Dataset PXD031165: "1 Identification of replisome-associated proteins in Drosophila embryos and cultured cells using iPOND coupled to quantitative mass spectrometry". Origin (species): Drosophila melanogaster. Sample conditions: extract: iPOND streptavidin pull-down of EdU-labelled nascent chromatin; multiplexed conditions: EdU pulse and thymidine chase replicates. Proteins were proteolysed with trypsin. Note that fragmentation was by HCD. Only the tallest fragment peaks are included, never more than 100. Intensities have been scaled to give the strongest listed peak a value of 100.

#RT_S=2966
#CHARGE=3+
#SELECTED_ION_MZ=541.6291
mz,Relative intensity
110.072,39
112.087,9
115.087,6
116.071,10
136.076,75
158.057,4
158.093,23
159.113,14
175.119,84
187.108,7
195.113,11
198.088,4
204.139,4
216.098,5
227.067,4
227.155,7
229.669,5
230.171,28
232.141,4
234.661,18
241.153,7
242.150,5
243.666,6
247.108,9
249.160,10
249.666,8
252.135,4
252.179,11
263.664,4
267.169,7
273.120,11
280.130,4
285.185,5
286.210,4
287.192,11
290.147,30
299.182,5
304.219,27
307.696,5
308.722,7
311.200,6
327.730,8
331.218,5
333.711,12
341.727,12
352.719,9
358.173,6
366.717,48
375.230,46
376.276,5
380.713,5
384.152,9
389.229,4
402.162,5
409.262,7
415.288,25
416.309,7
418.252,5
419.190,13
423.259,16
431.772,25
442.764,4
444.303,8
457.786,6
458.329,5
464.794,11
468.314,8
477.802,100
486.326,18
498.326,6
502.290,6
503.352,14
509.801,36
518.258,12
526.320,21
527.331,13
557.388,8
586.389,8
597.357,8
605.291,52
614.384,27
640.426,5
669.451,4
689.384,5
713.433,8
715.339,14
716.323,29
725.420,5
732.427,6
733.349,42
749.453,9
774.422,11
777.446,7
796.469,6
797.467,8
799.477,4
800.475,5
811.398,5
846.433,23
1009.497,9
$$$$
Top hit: GK(+229.16)AQYLQSVEDR
Confidence in the match: 0.99
Theoretical neutral mass: 1621.8627 Da; Mass error: +1.7 ppm; Intensity explained: 51%; Cleavages seen: 10 of 11; Source protein: Succinate dehydrogenase [ubiquinone] iron-sulfur subunit, mitochondrial (SdhB, P21914); Organism: Drosophila melanogaster; Neutral mass: 1621.865 Da; Order taken from the database: G1-K2
Peak identities: 175.119 y1 +R, 290.147 y2 +D, 419.190 y3 +E, 518.258 y4 +V, 605.291 y5 +S, 733.349 y6 +Q, 846.433 y7 +L, 1009.497 y8 +Y, 415.288 b2 +GK(+229.16), 486.326 b3 +A, 243.666 b3++, 614.384 b4 +Q, 307.696 b4++, 777.446 b5 +Y, 389.229 b5++, 509.801 b7++ +LQ, 158.093 y1-NH3, 273.120 y2-NH3, 402.162 y3-NH3, 715.339 y6-H2O, 716.323 y6-NH3, 358.173 y6-H2O++, 774.422 y11-H2O++, 468.314 b3-H2O, 234.661 b3-H2O++, 597.357 b4-NH3, 299.182 b4-NH3++, 380.713 b5-NH3++, 458.329 a3, 586.389 a4, 749.453 a5, 159.113 int SV-CO, 187.108 int SV, 198.088 int QS-H2O, 216.098 int QS, 242.150 int LQ, 112.087 immonium R-NH3, 136.076 immonium Y, 230.171 whole tag